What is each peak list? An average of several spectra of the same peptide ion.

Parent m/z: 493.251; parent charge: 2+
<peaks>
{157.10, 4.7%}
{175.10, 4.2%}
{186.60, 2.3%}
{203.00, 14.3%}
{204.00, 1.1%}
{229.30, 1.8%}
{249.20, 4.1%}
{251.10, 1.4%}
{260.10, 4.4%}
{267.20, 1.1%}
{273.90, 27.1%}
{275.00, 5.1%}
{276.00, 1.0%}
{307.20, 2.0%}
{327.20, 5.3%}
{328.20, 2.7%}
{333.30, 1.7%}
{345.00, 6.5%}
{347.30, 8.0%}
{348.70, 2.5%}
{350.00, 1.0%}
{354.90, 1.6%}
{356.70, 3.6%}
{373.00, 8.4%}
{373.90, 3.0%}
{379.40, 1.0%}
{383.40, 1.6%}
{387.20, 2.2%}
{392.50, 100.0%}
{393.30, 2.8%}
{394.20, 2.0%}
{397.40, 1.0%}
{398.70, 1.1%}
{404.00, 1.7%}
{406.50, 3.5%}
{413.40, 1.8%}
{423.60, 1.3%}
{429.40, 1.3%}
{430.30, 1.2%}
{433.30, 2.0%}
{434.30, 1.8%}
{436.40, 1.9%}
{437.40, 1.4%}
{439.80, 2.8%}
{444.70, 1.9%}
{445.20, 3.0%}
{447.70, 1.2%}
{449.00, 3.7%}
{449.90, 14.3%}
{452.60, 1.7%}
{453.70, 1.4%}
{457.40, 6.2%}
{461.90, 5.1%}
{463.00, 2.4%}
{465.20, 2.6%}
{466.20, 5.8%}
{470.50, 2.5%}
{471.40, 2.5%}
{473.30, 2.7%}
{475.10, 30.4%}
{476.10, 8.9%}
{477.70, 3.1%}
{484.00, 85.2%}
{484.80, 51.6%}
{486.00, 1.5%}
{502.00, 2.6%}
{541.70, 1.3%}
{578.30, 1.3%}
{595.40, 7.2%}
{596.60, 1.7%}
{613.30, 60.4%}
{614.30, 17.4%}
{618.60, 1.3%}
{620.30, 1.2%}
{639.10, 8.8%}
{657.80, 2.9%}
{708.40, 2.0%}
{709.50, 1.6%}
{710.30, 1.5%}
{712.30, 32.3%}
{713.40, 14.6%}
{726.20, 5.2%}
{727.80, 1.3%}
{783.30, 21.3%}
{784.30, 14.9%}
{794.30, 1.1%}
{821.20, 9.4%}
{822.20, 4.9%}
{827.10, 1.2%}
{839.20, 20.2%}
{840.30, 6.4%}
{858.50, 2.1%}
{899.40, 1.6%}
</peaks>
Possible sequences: {"SDAVEHSIK": "high, 99%"}
Intensity explained: 53%
Backbone bonds with an ion: 8 of 8
Protein: Eukaryotic translation initiation factor 5B (SPAC56F8.03, Q10251)
Position in protein: 446-454
Order taken from the database: none
Fragment annotation:
- b2, 203.00
- y2, 260.10
- b3, 273.90
- y3, 347.30
- b4, 373.00
- b4 13C, 373.90
- y7 2+, 392.50
- y8 2+, 449.90
- y4-H2O, 466.20
- b5, 502.00
- y5, 613.30
- y5 13C, 614.30
- b6, 639.10
- y6, 712.30
- y6 13C, 713.40
- b7, 726.20
- y7, 783.30
- b8-H2O, 821.20
- b8-H2O 13C, 822.20
- b8, 839.20
- b8 13C, 840.30

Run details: Source organism: Schizosaccharomyces pombe. Precursors were fragmented using CID. Fragment m/z values are accurate only to about 0.5.